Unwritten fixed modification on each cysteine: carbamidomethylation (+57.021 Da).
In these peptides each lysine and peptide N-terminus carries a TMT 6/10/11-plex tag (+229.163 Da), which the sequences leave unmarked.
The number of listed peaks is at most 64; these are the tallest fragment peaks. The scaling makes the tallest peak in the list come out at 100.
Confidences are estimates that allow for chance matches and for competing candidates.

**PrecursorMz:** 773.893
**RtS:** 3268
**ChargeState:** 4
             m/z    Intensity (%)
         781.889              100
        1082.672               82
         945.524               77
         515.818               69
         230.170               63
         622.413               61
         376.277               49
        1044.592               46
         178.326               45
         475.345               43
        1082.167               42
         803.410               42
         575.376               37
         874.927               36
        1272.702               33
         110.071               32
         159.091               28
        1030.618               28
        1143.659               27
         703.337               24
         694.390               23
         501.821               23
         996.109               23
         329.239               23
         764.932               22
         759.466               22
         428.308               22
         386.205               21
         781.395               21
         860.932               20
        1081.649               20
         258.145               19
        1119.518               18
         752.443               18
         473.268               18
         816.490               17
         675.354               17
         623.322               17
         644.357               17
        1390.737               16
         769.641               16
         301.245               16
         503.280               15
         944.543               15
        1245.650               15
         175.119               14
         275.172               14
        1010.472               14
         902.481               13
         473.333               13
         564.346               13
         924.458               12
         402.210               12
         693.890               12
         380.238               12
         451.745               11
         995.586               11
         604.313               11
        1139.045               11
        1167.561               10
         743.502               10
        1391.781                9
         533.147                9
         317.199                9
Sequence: KVGTGEPCCDWVGDEGAGHFVK (0.99)
Explained intensity: 44% | Backbone bonds with an ion: 13 of 21 | Protein: 6-phosphogluconate dehydrogenase, decarboxylating (PGD, P52209) | Protein positions: 163-184 | Termini: one end was not made by the enzyme | Order not fixed by the main ion series: K1-E6, C9-D10, G13-D14, G16-A17
Fragment matches: 376.277 (y1 +K), 475.345 (y2 +V), 622.413 (y3 +F), 759.466 (y4 +H), 380.238 (y4^2), 816.490 (y5 +G), 944.543 (y7 +GA), 1245.650 (y10 +GDE), 623.322 (y10^2), 1030.618 (b6), 515.818 (b6^2), 564.346 (b7^2 +P), 644.357 (b8^2 +C), 781.889 (b10^2 +CD), 874.927 (b11^2 +W), 924.458 (b12^2 +V), 1010.472 (b14^2 +GD), 1139.045 (b17^2 +EGA), 1167.561 (b18^2 +G), 769.641 (parent-NH3^4), 258.145 (VGT internal), 533.147 (PCCD internal), 110.071 (imm H), 159.091 (imm W), 230.170 (whole tag)

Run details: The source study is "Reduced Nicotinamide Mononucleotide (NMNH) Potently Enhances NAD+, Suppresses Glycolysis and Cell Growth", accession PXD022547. Sample from Homo sapiens. Experimental condition: material: cultured cells. Protease: trypsin. Spectra were acquired by HCD fragmentation; the instrument was Orbitrap Fusion Lumos.